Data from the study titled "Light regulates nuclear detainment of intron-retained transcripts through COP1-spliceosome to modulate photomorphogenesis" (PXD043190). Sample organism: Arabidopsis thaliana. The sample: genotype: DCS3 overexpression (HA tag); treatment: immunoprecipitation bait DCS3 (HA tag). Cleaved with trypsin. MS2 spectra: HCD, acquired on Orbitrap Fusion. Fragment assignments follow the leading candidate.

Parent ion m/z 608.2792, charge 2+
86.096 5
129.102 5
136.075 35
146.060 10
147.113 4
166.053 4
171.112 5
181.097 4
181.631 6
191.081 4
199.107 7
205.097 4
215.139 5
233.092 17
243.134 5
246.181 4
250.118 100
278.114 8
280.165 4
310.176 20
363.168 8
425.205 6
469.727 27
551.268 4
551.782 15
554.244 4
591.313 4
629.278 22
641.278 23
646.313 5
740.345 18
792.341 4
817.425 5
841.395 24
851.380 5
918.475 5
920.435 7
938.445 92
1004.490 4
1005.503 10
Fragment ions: {"250.118": "a2", "938.445": "y8", "136.075": "immonium Y", "469.727": "y8++", "841.395": "y7", "641.278": "y5", "629.278": "int PTVSED", "310.176": "y2", "740.345": "y6", "278.114": "b2", "199.107": "int PT", "920.435": "y8-H2O", "425.205": "y3", "171.112": "int PT-CO", "129.102": "y1-H2O", "181.097": "int PT-H2O", "554.244": "y4", "147.113": "y1"}
Best match: NYPTVSEDYK
Confidence: 99%
PTMs: none; Monoisotopic mass: 1214.5455 Da; Share of listed intensity explained: 75%; Bond coverage: 8 of 9; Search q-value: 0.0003; From protein: L-ascorbate peroxidase 1, cytosolic (APX1, Q05431); Protein positions: 4-13; Residues whose order the peaks leave open: N1-Y2